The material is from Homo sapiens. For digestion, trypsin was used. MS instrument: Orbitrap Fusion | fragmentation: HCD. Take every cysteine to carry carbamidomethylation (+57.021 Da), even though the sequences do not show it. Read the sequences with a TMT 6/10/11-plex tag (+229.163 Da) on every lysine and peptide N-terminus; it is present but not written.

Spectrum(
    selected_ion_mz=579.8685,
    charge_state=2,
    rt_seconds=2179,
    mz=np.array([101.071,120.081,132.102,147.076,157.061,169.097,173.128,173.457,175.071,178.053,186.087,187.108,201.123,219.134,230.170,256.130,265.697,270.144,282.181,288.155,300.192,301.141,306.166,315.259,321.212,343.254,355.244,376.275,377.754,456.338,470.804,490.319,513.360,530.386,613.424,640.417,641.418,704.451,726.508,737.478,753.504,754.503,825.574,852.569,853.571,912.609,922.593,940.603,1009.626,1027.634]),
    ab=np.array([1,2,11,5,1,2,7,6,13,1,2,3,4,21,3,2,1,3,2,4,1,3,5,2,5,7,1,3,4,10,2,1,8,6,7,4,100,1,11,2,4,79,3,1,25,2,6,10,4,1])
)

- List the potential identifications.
  LIGQIVSSI
How sure: 99%

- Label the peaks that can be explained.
  101.071 [imm. Q] | 132.102 [y1] | 147.076 [int. SS-CO] | 157.061 [int. SS-H2O] | 169.097 [int. VS-H2O] | 175.071 [int. SS] | 186.087 [int. GQ] | 187.108 [int. VS] | 201.123 [y2-H2O] | 219.134 [y2] | 230.170 [whole tag] | 282.181 [int. IVS-H2O] | 288.155 [y3-H2O] | 300.192 [int. IVS] | 306.166 [y3] | 315.259 [a1] | 343.254 [b1] | 456.338 [b2] | 513.360 [b3] | 613.424 [a4] | 641.418 [b4] | 726.508 [a5] | 737.478 [b5-NH3] | 754.503 [b5] | 825.574 [a6] | 853.571 [b6] | 912.609 [a7] | 922.593 [b7-H2O] | 940.603 [b7] | 1009.626 [b8-H2O] | 1027.634 [b8]

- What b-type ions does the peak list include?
  b1, b2, b3, b4, b5, b6, b7 and b8.

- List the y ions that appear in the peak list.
  y1, y2 and y3.